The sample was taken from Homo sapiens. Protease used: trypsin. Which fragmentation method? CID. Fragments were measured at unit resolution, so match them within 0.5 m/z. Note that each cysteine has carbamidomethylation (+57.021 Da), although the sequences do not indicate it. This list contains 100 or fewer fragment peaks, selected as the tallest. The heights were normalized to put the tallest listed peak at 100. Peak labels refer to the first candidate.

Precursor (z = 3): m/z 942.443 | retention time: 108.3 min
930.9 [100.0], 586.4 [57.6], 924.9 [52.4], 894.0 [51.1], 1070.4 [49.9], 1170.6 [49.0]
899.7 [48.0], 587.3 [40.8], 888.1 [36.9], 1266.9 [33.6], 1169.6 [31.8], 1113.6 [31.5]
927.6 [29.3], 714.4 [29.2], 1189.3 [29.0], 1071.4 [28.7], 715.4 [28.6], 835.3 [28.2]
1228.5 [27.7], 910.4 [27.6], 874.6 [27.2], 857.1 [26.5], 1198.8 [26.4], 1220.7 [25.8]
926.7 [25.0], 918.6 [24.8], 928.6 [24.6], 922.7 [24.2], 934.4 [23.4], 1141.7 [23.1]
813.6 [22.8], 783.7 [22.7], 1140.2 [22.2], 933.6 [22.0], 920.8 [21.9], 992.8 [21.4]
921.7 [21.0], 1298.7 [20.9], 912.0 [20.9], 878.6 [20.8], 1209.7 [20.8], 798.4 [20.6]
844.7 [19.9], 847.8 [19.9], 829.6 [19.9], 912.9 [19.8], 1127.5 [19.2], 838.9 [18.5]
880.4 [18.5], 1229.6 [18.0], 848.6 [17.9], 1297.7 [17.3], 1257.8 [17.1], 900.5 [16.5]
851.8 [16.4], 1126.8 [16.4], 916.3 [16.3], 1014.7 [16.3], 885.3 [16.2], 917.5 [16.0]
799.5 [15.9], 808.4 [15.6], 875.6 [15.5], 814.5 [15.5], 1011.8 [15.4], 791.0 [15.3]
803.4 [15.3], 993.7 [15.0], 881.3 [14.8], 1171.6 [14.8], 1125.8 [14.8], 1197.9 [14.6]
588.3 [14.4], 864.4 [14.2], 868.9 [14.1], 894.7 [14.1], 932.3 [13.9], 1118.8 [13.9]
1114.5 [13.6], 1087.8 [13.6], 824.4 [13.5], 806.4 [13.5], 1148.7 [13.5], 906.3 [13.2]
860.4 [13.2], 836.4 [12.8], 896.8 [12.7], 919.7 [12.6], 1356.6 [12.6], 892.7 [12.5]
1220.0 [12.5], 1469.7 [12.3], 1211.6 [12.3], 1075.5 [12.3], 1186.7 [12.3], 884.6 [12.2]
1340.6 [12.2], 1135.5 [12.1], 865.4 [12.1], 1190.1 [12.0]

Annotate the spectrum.
798.4 = y6, 927.6 = y7 +E, 1113.6 = y8 +W, 1228.5 = y9 +D, 1070.4 = y16^2, 1220.0 = y18^2 +WN, 899.7 = y21^3 +GSI, 824.4 = b7, 1209.7 = b10 +QPC, 857.1 = b14^2, 1014.7 = b16^2 +WE, 1148.7 = b18^2 +MH, 1266.9 = b20^2 +VH, 894.0 = b21^3 +F, 806.4 = b7-H2O, 1356.6 = y10 or b11, 1469.7 = b12 or y11, 1114.5 = y8+i, 1229.6 = y9+i

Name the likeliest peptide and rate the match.
EGSIWNHQPCFLKDWEMHVHFK [0.99]

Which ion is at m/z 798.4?
mz=798.4; ion=y6; description=the last 6 residues (MHVHFK), charge 1+

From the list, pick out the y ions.
y6, y7, y8, y9, y16, y18 and y21.